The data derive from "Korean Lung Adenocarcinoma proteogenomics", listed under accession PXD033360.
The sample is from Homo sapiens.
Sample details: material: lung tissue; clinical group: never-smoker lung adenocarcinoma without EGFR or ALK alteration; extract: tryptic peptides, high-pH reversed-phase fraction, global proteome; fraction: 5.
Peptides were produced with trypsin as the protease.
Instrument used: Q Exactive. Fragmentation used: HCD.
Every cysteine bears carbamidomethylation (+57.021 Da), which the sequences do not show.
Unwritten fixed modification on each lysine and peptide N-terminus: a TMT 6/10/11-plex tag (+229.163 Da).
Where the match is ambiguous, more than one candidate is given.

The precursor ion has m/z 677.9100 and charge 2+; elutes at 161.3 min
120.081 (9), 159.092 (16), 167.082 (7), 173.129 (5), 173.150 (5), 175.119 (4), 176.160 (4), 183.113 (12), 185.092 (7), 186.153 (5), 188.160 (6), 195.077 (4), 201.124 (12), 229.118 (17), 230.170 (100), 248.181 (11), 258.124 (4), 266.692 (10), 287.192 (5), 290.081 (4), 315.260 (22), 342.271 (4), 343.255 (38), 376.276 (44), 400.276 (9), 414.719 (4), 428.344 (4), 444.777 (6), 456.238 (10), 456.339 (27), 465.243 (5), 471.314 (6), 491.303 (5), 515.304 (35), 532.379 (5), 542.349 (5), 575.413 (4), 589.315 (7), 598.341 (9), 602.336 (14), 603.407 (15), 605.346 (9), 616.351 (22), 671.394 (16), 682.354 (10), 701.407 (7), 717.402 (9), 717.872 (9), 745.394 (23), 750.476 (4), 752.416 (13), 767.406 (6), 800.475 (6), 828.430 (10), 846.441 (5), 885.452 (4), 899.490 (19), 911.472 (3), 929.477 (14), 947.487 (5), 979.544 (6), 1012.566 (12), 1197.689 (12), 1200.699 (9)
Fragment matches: 376.28 y(1) +K | 491.30 y(2) +D | 605.35 y(3) +N | 752.42 y(4) +F | 899.49 y(5) +F | 1012.57 y(6) +L | 343.26 b(1) +I | 456.34 b(2) +L | 603.41 b(3) +F | 750.48 b(4) +F | 979.54 b(6) +ND | 315.26 a(1) | 428.34 a(2) | 575.41 a(3) | 120.08 imm F | 230.17 cleaved tag
Putative peptide: ILFFNDK (confidence 99%)
Modified residues: only the fixed ones | Elemental formula: C60[13C]8H105N11[15N]2O15 | Calculated mass: 1353.8062 Da | Precursor mass error: -0.6 ppm | Share of listed intensity explained: 44% | Backbone bonds with an ion: 6 of 6 | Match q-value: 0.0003 | Species: Homo sapiens